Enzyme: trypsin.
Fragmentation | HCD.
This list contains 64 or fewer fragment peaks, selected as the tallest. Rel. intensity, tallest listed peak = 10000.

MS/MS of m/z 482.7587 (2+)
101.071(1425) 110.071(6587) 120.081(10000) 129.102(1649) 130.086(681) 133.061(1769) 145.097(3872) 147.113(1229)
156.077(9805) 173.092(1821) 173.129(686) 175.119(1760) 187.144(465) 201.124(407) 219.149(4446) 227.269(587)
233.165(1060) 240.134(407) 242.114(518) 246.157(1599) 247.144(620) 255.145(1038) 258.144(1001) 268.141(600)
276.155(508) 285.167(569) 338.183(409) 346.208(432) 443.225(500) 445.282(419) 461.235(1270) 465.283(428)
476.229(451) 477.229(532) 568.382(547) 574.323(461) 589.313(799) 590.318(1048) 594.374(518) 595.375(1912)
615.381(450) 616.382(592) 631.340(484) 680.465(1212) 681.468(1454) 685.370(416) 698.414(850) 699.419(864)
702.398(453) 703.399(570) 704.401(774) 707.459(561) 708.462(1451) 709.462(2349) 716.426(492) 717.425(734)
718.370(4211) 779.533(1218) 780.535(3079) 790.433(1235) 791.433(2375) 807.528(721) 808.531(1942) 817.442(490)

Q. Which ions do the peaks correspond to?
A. 120.08 = imm(F), 219.15 = a2, 718.37 = y7, 129.10 = y1-H2O, 101.07 = imm(Q), 461.24 = y4, 147.11 = y1, 258.14 = y2-H2O, 130.09 = y1-NH3, 247.14 = b2, 276.16 = y2, 443.23 = y4-H2O, 817.44 = y8, 631.34 = y6, 574.32 = y5

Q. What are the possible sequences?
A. FVSGIGQEK, probability 99%

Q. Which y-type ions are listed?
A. y1, y2, y4, y5, y6, y7 and y8.

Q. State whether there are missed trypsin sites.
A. It has none.

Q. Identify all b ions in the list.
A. b2.

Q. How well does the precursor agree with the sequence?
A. Theoretical m/z 482.7585; mass error +0.3 ppm.